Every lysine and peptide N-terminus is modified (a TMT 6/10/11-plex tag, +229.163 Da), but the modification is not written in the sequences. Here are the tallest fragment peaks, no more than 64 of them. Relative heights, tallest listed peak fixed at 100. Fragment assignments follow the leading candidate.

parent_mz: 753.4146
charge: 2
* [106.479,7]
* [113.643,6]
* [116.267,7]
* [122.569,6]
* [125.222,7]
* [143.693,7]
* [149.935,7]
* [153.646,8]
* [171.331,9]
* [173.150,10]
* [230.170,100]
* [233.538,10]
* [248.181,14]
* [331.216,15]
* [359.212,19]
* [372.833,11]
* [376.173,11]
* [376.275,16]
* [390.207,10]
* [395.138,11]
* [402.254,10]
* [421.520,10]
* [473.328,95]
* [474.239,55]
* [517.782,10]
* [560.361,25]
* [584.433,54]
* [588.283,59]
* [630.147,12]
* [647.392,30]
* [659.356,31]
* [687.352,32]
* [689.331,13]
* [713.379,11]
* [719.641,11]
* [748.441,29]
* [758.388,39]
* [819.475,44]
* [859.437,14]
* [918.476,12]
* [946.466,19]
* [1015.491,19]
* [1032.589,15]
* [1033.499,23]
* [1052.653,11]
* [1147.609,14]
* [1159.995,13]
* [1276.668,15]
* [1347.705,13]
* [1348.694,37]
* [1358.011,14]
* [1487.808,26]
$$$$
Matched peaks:
230.170,whole tag
331.216,a1
359.212,b1
376.275,y1
473.328,y2
474.239,b2
560.361,y3
588.283,b3
647.392,y4
659.356,a4
687.352,b4
748.441,y5
758.388,b5
819.475,y6
859.437,b6
918.476,a7
946.466,b7
1015.491,b8-H2O
1032.589,y8
1033.499,b8
1147.609,y9
Shortlist:
- EDNVATSSPK (prob. 0.99)
Modifications: only the fixed ones
Error: +0.5 ppm
Matched intensity: 64%
Cleavages seen: 9 of 9
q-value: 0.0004
Precursor neutral mass: 1504.815 Da
Order not fixed by the main ion series: none

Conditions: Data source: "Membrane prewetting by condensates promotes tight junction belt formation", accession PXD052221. The sample derives from Canis lupus familiaris. The sample: strain: MDCK-II. Enzyme used for proteolysis: trypsin. These spectra were measured on Orbitrap Fusion Lumos.